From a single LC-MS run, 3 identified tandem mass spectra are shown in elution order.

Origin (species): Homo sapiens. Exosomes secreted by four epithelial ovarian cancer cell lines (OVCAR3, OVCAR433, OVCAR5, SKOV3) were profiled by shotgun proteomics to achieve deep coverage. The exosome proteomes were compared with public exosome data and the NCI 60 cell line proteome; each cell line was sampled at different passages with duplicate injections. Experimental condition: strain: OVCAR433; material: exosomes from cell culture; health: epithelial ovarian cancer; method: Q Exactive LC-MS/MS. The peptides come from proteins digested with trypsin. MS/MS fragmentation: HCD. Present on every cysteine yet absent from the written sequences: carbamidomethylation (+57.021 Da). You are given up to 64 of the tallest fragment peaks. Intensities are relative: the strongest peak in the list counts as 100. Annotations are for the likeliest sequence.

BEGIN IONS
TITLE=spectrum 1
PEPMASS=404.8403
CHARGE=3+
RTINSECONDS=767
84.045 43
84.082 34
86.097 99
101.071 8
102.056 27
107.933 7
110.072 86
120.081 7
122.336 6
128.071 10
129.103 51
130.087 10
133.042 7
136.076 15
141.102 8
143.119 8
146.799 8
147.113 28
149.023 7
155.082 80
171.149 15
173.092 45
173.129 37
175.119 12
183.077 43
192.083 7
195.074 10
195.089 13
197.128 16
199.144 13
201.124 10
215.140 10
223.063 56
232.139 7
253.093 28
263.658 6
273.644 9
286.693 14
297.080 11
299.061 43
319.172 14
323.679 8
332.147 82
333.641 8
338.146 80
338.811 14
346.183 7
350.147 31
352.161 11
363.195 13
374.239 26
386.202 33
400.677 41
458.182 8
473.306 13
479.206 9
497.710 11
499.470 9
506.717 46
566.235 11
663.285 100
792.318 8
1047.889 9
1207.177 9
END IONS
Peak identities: y1 +R = 175.119; y2 +G = 232.139; y3 +S = 319.172; y4 +C = 479.206; y5 +S = 566.235; y6 +P = 663.285; y6^2 = 332.147; y7^2 +H = 400.677; y9^2 +PD = 506.717; y9^3 = 338.146; y9-18^2 = 497.710; b2-18 = 183.077; a1 = 102.056; a2 = 173.092; internal PDH = 350.147; Imm-E-18 = 84.045; Imm-H = 110.072; Imm-C(cam) = 133.042
Possible peptides: {"EAPDHPSCSGR": "99%"}
PTMs: only the fixed ones | Backbone bonds with an ion: 8 of 10 | Precursor neutral mass: 1211.499 Da | Residues the ladder does not order: E1-A2, P3-D4

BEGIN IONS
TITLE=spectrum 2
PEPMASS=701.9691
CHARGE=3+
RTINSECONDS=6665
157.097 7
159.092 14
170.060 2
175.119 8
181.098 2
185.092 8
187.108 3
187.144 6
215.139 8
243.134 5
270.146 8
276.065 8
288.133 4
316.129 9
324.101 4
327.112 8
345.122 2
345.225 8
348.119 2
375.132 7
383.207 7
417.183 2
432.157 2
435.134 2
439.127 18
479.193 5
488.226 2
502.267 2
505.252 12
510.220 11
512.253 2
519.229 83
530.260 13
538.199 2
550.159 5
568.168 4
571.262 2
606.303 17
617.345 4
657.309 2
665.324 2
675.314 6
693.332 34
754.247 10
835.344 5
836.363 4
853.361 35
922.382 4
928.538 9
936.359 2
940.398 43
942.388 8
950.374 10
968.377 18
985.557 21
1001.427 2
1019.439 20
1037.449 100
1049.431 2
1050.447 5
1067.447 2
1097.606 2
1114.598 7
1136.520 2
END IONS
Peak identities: y1 +R = 175.119; y3 +GL = 345.225; y4 +C = 505.252; y5 +T = 606.303; y8 +SCS = 940.398; y9 +P = 1037.449; y9^2 = 519.229; y10 +V = 1136.520; b2 +LT = 215.139; b4 +WE = 530.260; b5 +Y = 693.332; b6 +C = 853.361; b7 +D = 968.377; b8 +V = 1067.447; y4-17 = 488.226; y8-18 = 922.382; y9-18 = 1019.439; y9-18^2 = 510.220; b3-18 = 383.207; b4-18 = 512.253; b5-18 = 675.314; b6-18 = 835.344; b7-18 = 950.374; b8-18 = 1049.431; a2 = 187.144; a4 = 502.267; a5 = 665.324; internal PS-28 = 157.097; internal PS = 185.092; internal CD = 276.065; internal TW = 288.133; internal WE = 316.129; internal YC = 324.101; internal PSC-18 = 327.112; internal PSC = 345.122; internal CDV = 375.132; internal PSCS = 432.157; internal YCD = 439.127; internal WEY = 479.193; internal YCDV = 538.199; internal EYCD = 568.168; Imm-W = 159.092
Possible peptides: {"LTWEYCDVPSCSTCGLR": "99%"}
PTMs: only the fixed ones | Backbone bonds with an ion: 11 of 16 | Precursor neutral mass: 2102.885 Da | Residues the ladder does not order: L1-T2, W3-E4, S10-S12, G15-L16

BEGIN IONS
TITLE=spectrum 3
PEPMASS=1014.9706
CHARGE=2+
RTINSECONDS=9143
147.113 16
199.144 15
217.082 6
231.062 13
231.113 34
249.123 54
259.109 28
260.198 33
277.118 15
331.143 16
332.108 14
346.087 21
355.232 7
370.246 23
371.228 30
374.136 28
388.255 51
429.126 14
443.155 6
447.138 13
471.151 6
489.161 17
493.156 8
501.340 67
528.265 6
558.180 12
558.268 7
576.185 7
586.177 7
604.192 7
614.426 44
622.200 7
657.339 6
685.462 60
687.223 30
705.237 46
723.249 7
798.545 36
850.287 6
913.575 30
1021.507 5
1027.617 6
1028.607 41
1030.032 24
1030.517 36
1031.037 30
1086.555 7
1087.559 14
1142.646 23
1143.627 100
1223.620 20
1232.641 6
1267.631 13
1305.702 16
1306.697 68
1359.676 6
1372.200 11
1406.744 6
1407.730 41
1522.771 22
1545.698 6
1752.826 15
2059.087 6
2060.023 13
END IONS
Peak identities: y1 +K = 147.113; y2 +L = 260.198; y3 +Q = 388.255; y4 +L = 501.340; y5 +L = 614.426; y6 +A = 685.462; y7 +I = 798.545; y8 +D = 913.575; y9 +N(deam) = 1028.607; y10 +D = 1143.627; y11 +Y = 1306.697; y12 +T = 1407.730; y13 +D = 1522.771; y15 +DD = 1752.826; b2 +EF = 277.118; b5 +DDD = 622.200; b6 +T = 723.249; y3-18 = 370.246; y3-17 = 371.228; b2-18 = 259.109; b3-18 = 374.136; b4-18 = 489.161; b5-18 = 604.192; b6-18 = 705.237; a2 = 249.123; internal DT = 217.082; internal DD = 231.062; internal DDT = 332.108; internal DDD = 346.087; internal DDDT = 447.138; internal FDDD = 493.156
Possible peptides: {"EFDDDTYDN(deam)DIALLQLK": "99%"}
PTMs: deamidation on N9 | Backbone bonds with an ion: 14 of 16 | Precursor neutral mass: 2027.927 Da | Residues the ladder does not order: E1-F2